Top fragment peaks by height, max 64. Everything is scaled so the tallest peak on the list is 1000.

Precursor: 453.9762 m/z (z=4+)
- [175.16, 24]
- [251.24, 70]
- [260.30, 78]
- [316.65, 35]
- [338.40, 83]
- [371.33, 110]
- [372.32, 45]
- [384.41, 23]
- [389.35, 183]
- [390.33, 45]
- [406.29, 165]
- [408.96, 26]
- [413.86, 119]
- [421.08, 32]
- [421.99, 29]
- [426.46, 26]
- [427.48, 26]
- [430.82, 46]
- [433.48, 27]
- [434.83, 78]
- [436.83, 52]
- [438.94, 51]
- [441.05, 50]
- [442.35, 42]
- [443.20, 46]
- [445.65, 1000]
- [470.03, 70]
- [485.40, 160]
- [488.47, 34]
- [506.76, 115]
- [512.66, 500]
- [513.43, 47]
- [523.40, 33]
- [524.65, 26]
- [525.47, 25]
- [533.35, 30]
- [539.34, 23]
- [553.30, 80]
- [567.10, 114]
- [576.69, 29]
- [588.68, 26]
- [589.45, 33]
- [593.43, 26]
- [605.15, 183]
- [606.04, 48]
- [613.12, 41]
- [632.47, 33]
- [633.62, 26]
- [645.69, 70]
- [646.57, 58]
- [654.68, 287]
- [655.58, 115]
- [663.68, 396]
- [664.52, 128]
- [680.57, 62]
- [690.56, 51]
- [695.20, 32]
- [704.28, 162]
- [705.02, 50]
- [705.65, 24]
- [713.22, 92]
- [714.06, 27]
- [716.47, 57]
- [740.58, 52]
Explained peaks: y2 at 260.30, y3 at 389.35, y5 at 589.45, y13^3 at 512.66, b11^2 at 663.68, b12^2 at 713.22, y3-H2O at 371.33, b5 or y10^2 at 605.15, y3 M+1 at 390.33
Likeliest peptide: DYKPTGYHFDTVELK 99%
Monoisotopic mass: 1811.8730 Da
Measured neutral mass: 1811.876 Da
Residues whose order the peaks leave open: D1-Y2, K3-D10, L14-K15

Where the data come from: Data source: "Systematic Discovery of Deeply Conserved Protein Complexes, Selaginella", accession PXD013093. Origin (species): Selaginella moellendorffii. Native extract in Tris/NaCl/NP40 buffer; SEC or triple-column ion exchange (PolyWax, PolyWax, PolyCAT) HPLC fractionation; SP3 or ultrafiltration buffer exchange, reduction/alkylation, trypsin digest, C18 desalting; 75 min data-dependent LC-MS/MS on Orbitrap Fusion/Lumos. Sample details: run type: fraction series; material: green tissue; extract: native protein extract, size exclusion chromatography; fraction: SEC fraction 23. Proteins were proteolysed with trypsin. Instrument | Orbitrap Fusion Lumos. The fragment scans are low resolution (about ±0.5 m/z).